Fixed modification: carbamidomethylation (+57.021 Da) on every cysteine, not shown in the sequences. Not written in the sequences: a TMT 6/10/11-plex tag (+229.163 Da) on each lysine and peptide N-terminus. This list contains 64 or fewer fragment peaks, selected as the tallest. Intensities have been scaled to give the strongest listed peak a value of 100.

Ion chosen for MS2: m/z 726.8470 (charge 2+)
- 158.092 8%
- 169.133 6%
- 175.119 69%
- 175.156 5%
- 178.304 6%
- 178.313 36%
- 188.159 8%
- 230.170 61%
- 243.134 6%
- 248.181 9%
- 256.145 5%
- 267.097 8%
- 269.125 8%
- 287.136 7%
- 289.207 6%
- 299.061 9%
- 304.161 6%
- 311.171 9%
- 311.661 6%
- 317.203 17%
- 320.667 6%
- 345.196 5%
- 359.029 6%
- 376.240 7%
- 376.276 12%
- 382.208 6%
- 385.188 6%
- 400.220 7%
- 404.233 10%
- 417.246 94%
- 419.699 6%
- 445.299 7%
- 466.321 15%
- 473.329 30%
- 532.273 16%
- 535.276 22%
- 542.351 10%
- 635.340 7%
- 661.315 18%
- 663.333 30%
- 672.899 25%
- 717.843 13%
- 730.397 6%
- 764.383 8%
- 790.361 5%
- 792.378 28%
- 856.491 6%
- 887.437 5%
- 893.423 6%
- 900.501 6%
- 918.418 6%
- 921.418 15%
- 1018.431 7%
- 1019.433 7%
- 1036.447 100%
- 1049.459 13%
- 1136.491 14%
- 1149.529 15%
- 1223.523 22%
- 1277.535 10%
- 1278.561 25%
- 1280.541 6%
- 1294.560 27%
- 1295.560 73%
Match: SSMQEEDLER
Posterior probability: 99%
Modified residues: only the fixed ones; Chemical formula: C55[13C]4H98N15[15N]O24S; Calculated monoisotopic mass: 1451.6765 Da; Precursor error: +2.0 ppm; Matched intensity: 59%; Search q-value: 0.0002
Explained peaks:
ion	m/z
b(7)	1036.447
y(3)	417.246
y(1)	175.119
cleaved tag	230.170
b(4)	663.333
b(5)	792.378
b(3)	535.276
y(5)	661.315
b(1)	317.203
y(4)	532.273
b(6)	921.418
b(8)	1149.529
y(9)	1136.491
prec-H2O^2+	717.843
y(8)	1049.459
b(2)	404.233
a(5)	764.383
y(1)-NH3	158.092
b(7)-H2O iso1	1019.433
y(2)-NH3	287.136
a(4)	635.340
a(2)	376.240
b(7)-H2O	1018.431
y(3)-NH3	400.220
y(7)	918.418
internal LE	243.134
y(2)	304.161
a(6)	893.423
a(1)	289.207
y(6)	790.361

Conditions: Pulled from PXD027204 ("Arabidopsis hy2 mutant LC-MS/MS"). The material is from Arabidopsis thaliana. Experimental condition: strain: Col-4; material: seedlings; genotype: wild type; medium: half-strength Murashige and Skoog, 1% sucrose, agar; fraction: 5. enzyme=trypsin. Peptides were fragmented with HCD and the spectra were recorded on Orbitrap Fusion Lumos.